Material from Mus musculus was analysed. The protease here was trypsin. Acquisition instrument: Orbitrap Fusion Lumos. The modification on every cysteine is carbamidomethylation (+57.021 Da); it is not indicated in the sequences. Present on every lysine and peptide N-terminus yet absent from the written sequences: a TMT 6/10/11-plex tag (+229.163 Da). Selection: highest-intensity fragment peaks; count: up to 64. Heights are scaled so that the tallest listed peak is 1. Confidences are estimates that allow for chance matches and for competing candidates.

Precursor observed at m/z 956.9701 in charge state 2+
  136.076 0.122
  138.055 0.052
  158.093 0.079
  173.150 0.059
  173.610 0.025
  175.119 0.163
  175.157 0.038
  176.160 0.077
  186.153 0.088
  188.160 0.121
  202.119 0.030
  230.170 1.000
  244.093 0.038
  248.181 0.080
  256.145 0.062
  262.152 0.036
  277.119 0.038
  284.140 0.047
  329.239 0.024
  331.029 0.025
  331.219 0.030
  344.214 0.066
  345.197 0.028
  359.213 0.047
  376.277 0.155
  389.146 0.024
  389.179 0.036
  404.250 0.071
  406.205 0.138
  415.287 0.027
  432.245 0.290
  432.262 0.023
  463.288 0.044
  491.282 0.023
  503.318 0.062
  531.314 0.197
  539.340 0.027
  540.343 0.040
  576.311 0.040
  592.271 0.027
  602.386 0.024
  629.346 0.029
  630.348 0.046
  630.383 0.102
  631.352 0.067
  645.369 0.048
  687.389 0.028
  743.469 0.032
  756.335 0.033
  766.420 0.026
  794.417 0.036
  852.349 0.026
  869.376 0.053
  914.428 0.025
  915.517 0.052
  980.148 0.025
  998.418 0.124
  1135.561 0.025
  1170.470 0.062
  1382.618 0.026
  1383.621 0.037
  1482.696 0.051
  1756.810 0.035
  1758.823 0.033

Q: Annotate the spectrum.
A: 175.119 = y1 +R, 262.152 = y2 +S, 406.205 = y4 +GS, 592.271 = y6 +GE, 869.376 = y8 +NY, 998.418 = y9 +E, 1170.470 = y11 +GD, 1382.618 = y13 +VI, 432.245 = b1 +W[Oxidation], 531.314 = b2 +V, 630.383 = b3 +V, 743.469 = b4 +I, 915.517 = b6 +GD, 158.093 = y1-NH3, 389.179 = y4-NH3, 852.349 = y8-NH3, 404.250 = a1, 503.318 = a2, 602.386 = a3, 244.093 = internal GEG, 136.076 = immonium Y, 230.170 = cleaved tag, 1383.621 = y13 13C

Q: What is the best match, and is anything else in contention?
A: W[Oxidation]VVIGDENYGEGSSR
Reliability: 90%

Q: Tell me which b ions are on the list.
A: b1, b2, b3, b4 and b6.

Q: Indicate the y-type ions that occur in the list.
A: y1, y2, y4, y6, y8, y9, y11 and y13.

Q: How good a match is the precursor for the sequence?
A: Error in ppm: +4.7 (calculated m/z 956.9656).

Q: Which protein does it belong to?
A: Aconitate hydratase, mitochondrial (Aco2, Q99KI0), residues 657 to 671.